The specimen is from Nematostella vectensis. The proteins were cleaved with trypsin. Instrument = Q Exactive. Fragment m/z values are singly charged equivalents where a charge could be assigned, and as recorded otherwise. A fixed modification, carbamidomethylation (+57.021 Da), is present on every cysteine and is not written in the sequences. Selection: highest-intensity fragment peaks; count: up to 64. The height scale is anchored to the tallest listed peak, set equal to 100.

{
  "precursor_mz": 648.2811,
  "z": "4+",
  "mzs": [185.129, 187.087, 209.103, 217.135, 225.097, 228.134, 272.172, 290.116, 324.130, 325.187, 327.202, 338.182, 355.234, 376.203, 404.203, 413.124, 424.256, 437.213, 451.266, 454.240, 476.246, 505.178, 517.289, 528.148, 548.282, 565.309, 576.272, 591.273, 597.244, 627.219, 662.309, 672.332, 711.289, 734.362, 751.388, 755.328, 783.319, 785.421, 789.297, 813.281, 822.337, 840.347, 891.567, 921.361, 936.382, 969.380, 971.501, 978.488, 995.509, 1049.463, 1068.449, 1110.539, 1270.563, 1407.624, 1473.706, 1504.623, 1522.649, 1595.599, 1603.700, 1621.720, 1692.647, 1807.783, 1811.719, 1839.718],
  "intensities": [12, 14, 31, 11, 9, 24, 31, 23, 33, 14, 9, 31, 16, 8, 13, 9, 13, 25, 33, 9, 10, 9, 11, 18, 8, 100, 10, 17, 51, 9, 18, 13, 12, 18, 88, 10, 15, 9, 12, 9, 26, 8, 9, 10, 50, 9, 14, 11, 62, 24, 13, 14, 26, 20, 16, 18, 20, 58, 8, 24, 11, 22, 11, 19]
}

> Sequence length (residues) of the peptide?
Residue count: 20.

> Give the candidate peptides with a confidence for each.
1. AHDLCWGEVN(+0.98)HCDPFWNLYR, probability 0.98

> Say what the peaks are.
209.10  b2
228.13  int(NL)
324.13  b3
338.18  y2
413.12  int(N(+0.98)HC)
437.21  b4
451.27  y3
528.15  int(N(+0.98)HCD)
548.28  y4-NH3
565.31  y4
597.24  b5
734.36  y5-NH3
751.39  y5
755.33  a6
783.32  b6
789.30  b13-H2O++
822.34  b7-H2O
840.35  b7
969.38  b8
978.49  y7-NH3
995.51  y7
1068.45  b9
1110.54  y8
1270.56  y9
1407.62  y10
1522.65  y11
1595.60  b13
1603.70  y12-H2O
1621.72  y12
1692.65  b14
1807.78  y14
1811.72  a15
1839.72  b15

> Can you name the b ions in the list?
b2, b3, b4, b5, b6, b7, b8, b9, b13, b14 and b15.

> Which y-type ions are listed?
y2, y3, y4, y5, y7, y8, y9, y10, y11, y12 and y14.

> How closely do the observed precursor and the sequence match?
Theoretical m/z 648.2811; mass error 0.0 ppm.